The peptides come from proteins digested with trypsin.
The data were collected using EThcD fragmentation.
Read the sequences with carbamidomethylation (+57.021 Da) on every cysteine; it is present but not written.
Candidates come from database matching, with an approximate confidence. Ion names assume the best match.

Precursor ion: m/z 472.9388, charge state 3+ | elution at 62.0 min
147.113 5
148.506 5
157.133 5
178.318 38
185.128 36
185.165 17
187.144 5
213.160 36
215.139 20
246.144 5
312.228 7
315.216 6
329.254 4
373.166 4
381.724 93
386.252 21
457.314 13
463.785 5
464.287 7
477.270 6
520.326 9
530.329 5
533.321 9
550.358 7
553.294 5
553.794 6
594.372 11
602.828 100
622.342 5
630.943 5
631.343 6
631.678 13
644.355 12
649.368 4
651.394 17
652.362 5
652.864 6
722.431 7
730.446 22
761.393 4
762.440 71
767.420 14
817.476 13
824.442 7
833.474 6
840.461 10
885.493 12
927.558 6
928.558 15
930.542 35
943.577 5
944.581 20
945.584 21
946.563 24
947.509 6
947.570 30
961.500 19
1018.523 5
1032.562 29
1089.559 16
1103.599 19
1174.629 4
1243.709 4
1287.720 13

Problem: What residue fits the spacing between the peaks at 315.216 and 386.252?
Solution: The step is 71.036; alanine (A) has residue mass 71.037 and matches it.

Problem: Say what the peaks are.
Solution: 147.113 [y1 +K]; 840.461 [y8]; 553.294 [y11^2 +AGH]; 602.828 [y12^2 +V]; 652.362 [y13^2 +V]; 315.216 [z3 +AIK]; 386.252 [z4 +A]; 533.321 [z5 +F]; 767.420 [z7 +AY]; 824.442 [z8 +G]; 961.500 [z9 +H]; 1018.523 [z10 +G]; 1089.559 [z11 +A]; 213.160 [b2 +IV]; 312.228 [b3 +V]; 329.254 [c3 +IVV]; 457.314 [c5 +AG]; 594.372 [c6 +H]; 651.394 [c7 +G]; 722.431 [c8 +A]; 885.493 [c9 +Y]; 1032.562 [c10 +F]; 1103.599 [c11 +A]; 1174.629 [c12 +A]; 1287.720 [c13 +I]; 185.165 [a2]; 157.133 [int(AI-CO)]; 185.128 [int(AI)]; 553.794 [y11^2 13C]; 652.864 [y13^2 13C]

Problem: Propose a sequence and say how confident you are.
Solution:
  IVVAGHGAYFAAIK | confident, 99%

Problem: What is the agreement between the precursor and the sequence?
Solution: The m/z calculates to 472.9381, so the error is +1.4 ppm.

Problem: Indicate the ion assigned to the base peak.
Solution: Peak m/z 602.828 -> y12^2: the last 12 residues (VAGHGAYFAAIK), charge 2+.

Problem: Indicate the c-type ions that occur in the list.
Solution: c3, c5, c6, c7, c8, c9, c10, c11, c12 and c13.

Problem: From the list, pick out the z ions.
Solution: z3, z4, z5, z7, z8, z9, z10 and z11.